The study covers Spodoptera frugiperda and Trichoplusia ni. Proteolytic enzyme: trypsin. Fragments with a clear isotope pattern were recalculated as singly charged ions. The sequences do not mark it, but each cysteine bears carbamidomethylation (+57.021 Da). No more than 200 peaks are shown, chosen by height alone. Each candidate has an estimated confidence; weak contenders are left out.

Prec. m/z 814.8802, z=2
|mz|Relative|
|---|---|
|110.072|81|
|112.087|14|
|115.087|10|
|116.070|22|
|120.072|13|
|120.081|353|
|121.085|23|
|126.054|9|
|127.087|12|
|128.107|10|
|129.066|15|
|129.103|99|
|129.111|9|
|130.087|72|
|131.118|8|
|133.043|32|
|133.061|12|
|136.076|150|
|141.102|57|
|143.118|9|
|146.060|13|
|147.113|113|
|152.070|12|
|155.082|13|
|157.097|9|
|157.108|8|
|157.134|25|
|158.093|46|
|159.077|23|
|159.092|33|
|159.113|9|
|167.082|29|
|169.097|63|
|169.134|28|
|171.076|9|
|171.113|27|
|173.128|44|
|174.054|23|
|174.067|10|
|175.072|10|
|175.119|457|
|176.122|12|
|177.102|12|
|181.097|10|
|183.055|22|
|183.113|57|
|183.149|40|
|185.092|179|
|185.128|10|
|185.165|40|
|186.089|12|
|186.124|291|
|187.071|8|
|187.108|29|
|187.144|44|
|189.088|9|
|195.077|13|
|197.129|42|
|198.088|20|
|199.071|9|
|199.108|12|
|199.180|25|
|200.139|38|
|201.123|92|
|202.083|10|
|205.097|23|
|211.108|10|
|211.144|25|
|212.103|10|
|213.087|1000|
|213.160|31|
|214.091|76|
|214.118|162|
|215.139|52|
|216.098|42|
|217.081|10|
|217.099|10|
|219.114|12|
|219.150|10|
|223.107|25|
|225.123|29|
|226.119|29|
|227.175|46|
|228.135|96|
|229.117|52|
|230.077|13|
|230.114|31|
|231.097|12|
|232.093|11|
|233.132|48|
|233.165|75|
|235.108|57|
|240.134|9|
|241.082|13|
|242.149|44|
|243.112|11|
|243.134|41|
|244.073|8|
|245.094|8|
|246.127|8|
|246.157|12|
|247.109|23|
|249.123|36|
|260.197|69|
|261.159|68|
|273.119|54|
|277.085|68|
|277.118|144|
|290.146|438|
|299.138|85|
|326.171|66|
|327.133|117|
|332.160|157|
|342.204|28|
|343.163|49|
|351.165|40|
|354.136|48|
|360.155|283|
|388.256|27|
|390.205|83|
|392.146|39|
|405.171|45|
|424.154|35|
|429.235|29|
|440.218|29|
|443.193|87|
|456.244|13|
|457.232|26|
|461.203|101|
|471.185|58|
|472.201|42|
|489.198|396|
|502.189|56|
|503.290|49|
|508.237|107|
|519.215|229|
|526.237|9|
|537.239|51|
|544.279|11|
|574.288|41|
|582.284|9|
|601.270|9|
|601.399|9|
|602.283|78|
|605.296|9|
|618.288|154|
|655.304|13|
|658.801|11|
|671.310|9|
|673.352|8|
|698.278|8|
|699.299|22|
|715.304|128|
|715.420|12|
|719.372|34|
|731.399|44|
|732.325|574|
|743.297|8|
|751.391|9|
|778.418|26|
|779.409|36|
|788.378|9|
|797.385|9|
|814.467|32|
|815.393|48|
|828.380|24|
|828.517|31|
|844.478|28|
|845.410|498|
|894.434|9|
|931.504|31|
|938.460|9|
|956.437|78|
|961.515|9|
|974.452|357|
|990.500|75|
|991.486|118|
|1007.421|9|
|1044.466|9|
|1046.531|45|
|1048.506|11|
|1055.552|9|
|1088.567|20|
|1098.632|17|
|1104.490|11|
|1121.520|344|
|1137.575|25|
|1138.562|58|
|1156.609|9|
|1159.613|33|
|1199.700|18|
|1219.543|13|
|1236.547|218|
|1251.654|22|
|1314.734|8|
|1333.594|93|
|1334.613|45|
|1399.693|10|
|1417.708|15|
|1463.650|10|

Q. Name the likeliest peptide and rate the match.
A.
#1 (-17.03)-QALPDFEINVNDDR (firm, 99%)

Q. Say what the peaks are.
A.
- 112.087: imm(R-NH3)
- 120.081: imm(F)
- 121.085: imm(F) M+1
- 155.082: a2
- 157.108: y1-H2O
- 158.093: y1-NH3
- 175.119: y1
- 176.122: y1 M+1
- 273.119: y2-NH3
- 290.146: y2
- 326.171: internal LPD
- 360.155: internal PDF
- 392.146: internal DFE
- 405.171: y3
- 456.244: internal EINV
- 489.198: internal PDFE
- 502.189: y4-NH3
- 508.237: b5
- 519.215: y4
- 602.283: internal PDFEI
- 618.288: y5
- 655.304: b6
- 715.304: y6-NH3
- 732.325: y6
- 828.380: y7-NH3
- 845.410: y7
- 956.437: y8-H2O
- 974.452: y8
- 1104.490: y9-NH3
- 1121.520: y9
- 1236.547: y10
- 1333.594: y11

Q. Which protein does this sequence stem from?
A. ESF1 homolog (LOC118268868, A0A9R0D484, Spodoptera frugiperda), residues 603 to 616.